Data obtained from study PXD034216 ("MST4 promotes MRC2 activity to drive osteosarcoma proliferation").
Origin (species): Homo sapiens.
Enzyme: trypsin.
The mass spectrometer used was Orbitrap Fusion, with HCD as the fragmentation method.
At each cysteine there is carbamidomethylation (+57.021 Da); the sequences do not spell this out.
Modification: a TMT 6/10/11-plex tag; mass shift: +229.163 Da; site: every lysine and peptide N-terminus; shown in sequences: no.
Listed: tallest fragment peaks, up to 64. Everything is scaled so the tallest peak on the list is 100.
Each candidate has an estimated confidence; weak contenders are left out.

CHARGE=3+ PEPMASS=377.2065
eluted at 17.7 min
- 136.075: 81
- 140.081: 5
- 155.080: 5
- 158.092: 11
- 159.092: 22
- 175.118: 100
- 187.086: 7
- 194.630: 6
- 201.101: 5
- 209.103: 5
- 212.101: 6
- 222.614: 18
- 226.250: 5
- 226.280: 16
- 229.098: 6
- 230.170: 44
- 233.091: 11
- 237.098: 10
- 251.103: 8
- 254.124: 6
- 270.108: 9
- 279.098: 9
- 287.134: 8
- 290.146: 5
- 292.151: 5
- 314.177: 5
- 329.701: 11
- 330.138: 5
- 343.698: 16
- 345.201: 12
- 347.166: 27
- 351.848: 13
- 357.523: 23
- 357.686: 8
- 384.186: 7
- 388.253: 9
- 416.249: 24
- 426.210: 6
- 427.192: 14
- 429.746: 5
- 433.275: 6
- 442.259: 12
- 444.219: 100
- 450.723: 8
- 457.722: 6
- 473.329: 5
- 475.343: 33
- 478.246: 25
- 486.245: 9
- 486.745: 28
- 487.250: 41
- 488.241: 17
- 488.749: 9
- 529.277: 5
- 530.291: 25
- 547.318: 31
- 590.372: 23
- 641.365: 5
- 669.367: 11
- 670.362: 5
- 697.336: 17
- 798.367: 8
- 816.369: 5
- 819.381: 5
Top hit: WNRPGDR
Chance of being right: 99%
Could also be: -
Molecular formula: C46[13C]4H77N16[15N]O13
Precursor error: -1.3 ppm
Share of listed intensity explained: 49%
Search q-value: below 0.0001
Measured neutral mass: 1128.598 Da
Fragment ions:
* 155.080 = internal PG
* 158.092 = y1-NH3+
* 159.092 = imm. W
* 175.118 = y1+
* 222.614 = y4++
* 230.170 = tag ion
* 270.108 = internal PGD
* 290.146 = y2+
* 292.151 = y5-NH3++
* 330.138 = y3-NH3+
* 343.698 = b3++
* 347.166 = y3+
* 357.686 = y6++
* 388.253 = a1+
* 416.249 = b1+
* 426.210 = y4-H2O+
* 427.192 = y4-NH3+
* 444.219 = y4+
* 478.246 = b6++
* 530.291 = b2+
* 669.367 = b3-NH3+
* 697.336 = y6-NH3+